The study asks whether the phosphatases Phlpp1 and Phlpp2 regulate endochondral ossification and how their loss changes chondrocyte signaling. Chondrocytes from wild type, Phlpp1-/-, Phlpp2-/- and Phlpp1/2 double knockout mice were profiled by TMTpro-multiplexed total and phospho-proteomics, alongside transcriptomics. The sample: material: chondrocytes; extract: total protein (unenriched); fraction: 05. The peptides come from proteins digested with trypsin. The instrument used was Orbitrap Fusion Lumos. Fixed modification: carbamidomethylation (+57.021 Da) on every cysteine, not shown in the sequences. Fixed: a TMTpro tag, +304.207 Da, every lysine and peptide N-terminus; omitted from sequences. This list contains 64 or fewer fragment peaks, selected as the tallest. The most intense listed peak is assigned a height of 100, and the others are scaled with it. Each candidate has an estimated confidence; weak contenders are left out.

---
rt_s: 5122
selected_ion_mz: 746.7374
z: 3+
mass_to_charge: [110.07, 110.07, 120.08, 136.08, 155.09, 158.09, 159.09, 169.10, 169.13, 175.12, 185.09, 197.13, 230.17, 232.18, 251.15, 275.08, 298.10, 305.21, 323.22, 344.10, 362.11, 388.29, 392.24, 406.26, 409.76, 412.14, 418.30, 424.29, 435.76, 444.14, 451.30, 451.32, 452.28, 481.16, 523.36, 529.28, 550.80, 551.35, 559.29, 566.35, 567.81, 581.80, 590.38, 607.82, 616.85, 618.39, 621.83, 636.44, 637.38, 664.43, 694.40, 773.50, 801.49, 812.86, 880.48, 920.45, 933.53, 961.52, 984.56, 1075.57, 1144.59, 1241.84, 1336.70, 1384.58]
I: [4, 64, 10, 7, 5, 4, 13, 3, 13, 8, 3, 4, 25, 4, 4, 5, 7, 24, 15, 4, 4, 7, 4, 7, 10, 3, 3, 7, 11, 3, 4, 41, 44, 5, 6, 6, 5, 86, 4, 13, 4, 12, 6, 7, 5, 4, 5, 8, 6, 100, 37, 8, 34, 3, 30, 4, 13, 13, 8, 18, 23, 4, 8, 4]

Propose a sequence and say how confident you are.
FVIHCNSPVWGADK
Estimated probability: 0.99

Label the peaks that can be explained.
| m/z | ion |
|---|---|
| 110.07 | Imm-H |
| 120.08 | Imm-F |
| 159.09 | Imm-W |
| 169.13 | int(PV-28) |
| 185.09 | int(SP) |
| 197.13 | int(PV) |
| 251.15 | int(IH) |
| 275.08 | int(CN) |
| 298.10 | int(HC) |
| 305.21 | whole tag |
| 344.10 | int(CNS-18) |
| 362.11 | int(CNS) |
| 392.24 | b4-18^2 |
| 412.14 | int(HCN) |
| 424.29 | a1 |
| 451.32 | y1 |
| 452.28 | b1 |
| 523.36 | a2 |
| 529.28 | b6-18^2 |
| 551.35 | b2 |
| 566.35 | y2 |
| 581.80 | b7^2 |
| 636.44 | a3 |
| 637.38 | y3 |
| 664.43 | b3 |
| 694.40 | y4 |
| 773.50 | a4 |
| 801.49 | b4 |
| 880.48 | y5 |
| 933.53 | a5 |
| 961.52 | b5 |
| 1075.57 | b6 |
| 1144.59 | b7-18 |

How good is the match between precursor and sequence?
The error is -0.4 ppm, given a calculated m/z of 746.7377.